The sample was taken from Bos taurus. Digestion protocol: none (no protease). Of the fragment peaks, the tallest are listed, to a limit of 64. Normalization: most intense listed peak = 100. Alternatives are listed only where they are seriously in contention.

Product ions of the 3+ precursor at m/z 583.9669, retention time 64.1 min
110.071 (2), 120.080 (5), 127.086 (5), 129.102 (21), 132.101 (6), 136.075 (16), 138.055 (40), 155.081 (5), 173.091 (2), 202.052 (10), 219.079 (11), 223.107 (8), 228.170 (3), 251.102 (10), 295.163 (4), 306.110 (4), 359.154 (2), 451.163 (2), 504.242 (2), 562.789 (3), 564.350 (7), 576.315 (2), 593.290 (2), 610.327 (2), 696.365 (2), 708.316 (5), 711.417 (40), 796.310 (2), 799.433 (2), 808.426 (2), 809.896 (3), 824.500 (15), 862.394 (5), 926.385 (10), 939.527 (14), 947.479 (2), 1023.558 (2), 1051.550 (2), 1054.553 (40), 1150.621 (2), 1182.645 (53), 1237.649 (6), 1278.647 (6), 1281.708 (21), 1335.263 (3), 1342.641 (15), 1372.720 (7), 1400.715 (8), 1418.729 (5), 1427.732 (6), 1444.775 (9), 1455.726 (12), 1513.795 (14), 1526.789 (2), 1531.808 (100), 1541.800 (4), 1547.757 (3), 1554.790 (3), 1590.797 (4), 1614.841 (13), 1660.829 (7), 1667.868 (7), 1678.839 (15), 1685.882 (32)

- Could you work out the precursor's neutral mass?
  Subtract 1.00728 from the m/z and multiply the result by 3: 1748.879 Da.

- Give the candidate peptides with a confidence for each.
  AM[+15.9949]SYVKDDIFRIYI
Match confidence: high
Competing matches: none

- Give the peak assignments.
  120.08: F immonium | 132.10: y1 | 136.08: Y immonium | 155.08: b2-CH4SO | 219.08: b2 | 223.11: SY-CO internal | 228.17: VK internal | 251.10: SY internal | 295.16: y2 | 306.11: b3 | 359.15: KDD internal | 451.16: b4-H2O | 504.24: b5-CH4SO | 564.35: y4 | 711.42: y5 | 809.90: b13^2 | 824.50: y6 | 862.39: b8-CH4SO | 926.39: b8 | 939.53: y7 | 1054.55: y8 | 1182.65: y9 | 1278.65: b11-CH4SO | 1281.71: y10 | 1342.64: b11 | 1427.73: a12 | 1444.78: y11 | 1455.73: b12 | 1513.80: y12-H2O | 1531.81: y12 | 1554.79: b13-CH4SO | 1614.84: y13-CH4SO | 1660.83: y13-H2O | 1678.84: y13

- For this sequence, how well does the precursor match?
  The computed m/z is 583.9675; the error is therefore -1.1 ppm.

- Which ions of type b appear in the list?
  b2, b3, b8, b11, b12 and b13.

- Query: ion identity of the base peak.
  The signal at m/z 1531.808 is annotated y12: the last 12 residues (SYVKDDIFRIYI), charge 1+.